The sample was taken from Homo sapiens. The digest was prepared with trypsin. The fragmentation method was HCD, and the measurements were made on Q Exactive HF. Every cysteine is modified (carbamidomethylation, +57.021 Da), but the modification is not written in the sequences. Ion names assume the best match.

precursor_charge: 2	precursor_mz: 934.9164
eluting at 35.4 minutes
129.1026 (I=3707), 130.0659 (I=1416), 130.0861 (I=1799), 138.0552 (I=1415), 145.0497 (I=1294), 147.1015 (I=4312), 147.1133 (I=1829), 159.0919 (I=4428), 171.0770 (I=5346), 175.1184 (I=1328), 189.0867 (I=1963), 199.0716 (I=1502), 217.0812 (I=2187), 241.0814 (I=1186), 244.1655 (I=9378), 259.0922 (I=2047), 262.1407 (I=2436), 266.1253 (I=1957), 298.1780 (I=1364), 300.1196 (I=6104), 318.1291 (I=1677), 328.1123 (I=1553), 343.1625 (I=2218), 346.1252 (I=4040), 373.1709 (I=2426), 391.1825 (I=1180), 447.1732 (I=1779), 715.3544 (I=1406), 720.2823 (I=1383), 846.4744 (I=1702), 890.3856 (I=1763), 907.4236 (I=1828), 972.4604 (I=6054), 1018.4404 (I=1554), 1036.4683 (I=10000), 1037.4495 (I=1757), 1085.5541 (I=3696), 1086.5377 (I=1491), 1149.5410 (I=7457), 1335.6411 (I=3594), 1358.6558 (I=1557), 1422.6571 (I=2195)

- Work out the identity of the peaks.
  y1-H2O at 129.1026, y1-NH3 at 130.0861, y1 at 147.1133, imm(W) at 159.0919, b2-H2O at 171.0770, b2 at 189.0867, internal-SE-H2O at 199.0716, internal-SE at 217.0812, internal-EE-H2O at 241.0814, internal-EE at 259.0922, y2 at 262.1407, b3-H2O at 300.1196, b3 at 318.1291, internal-SEE-H2O at 328.1123, internal-SEE at 346.1252, y3-H2O at 373.1709, y3 at 391.1825, b4 at 447.1732, b6 at 720.2823, y7-NH3 at 890.3856, y7 at 907.4236, y8-CH4SO at 972.4604, y8-H2O at 1018.4404, y8 at 1036.4683, y9-CH4SO at 1085.5541, y9 at 1149.5410, y10 at 1335.6411, y11-CH4SO at 1358.6558, y11 at 1422.6571

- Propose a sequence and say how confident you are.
  TSEESWIEQQM[Oxidation]LEDK, probability 99%

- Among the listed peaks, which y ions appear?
  y1, y2, y3, y7, y8, y9, y10 and y11.